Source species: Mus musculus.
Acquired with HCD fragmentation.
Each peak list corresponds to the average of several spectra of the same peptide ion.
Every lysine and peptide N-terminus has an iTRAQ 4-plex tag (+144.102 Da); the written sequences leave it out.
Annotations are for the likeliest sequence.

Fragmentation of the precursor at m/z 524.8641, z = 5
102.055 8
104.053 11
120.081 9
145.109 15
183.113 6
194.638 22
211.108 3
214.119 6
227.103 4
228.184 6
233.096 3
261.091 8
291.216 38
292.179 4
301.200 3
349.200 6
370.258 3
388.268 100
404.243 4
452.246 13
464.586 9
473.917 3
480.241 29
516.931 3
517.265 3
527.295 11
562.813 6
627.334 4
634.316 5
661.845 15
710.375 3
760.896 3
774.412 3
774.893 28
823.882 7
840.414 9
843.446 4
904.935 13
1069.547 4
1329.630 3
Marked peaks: y(1) at 291.216; y(2) at 388.268; y(2)++ at 194.638; b(1) at 292.179; b(2) at 349.200; b(3) at 480.241; b(5) at 634.316; b(7)++ at 527.295; b(8)++ at 562.813; b(9)++ at 627.334; b(12)++ at 823.882; y(2)-H2O at 370.258; b(10)-H3PO4++ at 661.845; b(11)-H3PO4++ at 710.375; b(12)-H3PO4++ at 774.893; b(13)-H3PO4++ at 840.414; b(14)-H3PO4++ at 904.935; a(3) at 452.246; int VN at 214.119; int PE at 227.103; int EM-CO at 233.096; int EM at 261.091; imm(E) at 102.055; imm(M) at 104.053; imm(F) at 120.081; tag ion at 145.109
Suggested sequence: FGMPGFKAES[Phospho]PEMEVNLPK
Match confidence: confident, 99%
Mods: phosphorylation on S10
Formula: C107[13C]9H183N25[15N]3O34PS2
Intensity explained: 87%
Residues whose order the peaks leave open: P4-G5, F6-K7, S10-E12, M13-L17